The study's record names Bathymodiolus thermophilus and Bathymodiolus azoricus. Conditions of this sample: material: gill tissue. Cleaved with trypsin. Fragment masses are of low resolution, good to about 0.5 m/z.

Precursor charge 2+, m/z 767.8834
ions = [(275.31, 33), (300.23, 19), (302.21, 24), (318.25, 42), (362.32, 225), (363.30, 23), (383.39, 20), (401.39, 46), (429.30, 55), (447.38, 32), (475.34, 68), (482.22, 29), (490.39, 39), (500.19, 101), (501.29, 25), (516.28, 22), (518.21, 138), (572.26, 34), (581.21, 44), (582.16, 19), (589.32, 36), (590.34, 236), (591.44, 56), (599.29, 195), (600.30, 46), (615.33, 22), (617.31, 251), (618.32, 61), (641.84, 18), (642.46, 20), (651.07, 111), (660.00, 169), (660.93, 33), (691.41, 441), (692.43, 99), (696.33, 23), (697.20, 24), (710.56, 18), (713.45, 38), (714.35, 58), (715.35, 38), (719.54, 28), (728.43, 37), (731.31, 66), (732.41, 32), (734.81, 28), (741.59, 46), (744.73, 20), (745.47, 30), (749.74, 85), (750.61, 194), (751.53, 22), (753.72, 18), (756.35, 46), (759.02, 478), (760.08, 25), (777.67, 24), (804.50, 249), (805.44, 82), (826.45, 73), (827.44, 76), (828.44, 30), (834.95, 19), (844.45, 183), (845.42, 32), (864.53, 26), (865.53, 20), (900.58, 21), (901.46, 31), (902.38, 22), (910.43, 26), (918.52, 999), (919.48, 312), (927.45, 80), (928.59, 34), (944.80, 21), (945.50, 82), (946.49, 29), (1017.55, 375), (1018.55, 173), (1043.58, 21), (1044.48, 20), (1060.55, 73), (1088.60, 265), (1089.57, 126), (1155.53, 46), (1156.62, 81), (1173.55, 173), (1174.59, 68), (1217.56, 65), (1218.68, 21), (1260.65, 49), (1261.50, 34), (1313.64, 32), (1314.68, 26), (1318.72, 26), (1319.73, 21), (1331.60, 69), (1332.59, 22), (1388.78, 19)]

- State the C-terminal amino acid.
  The residue is lysine (K).

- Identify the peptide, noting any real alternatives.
  TDTEAVNLTDISAGK
Confidence in the match: secure

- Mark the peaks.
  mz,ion
275.31,y3
300.23,b3-18
318.25,b3
362.32,y4
363.30,y4+i
475.34,y5
500.19,b5-18
501.29,b5-18+i
518.21,b5
589.32,a6
590.34,y6
591.44,y6+i
599.29,b6-18
600.30,b6-18+i
617.31,b6
618.32,b6+i
651.07,y13-18^2
660.00,y13^2
691.41,y7
692.43,y7+i
714.35,b7-17
731.31,b7
732.41,b7+i
759.02,parent-18^2
804.50,y8
805.44,y8+i
826.45,b8-18
827.44,b8-17
828.44,b8-17+i
844.45,b8
845.42,b8+i
900.58,y9-18
901.46,y9-17
902.38,y9-17+i
918.52,y9
919.48,y9+i
927.45,b9-18
945.50,b9
946.49,b9+i
1017.55,y10
1018.55,y10+i
1043.58,b10-17
1060.55,b10
1088.60,y11
1089.57,y11+i
1155.53,b11-18
1156.62,b11-17
1173.55,b11
1174.59,b11+i
1260.65,b12
1261.50,b12+i
1313.64,b13-18
1318.72,y13
1319.73,y13+i
1331.60,b13
1332.59,b13+i
1388.78,b14

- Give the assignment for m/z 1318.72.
  What appears at m/z 1318.72 is y13, namely the last 13 residues (TEAVNLTDISAGK), charge 1+.

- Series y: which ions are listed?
  y3, y4, y5, y6, y7, y8, y9, y10, y11 and y13.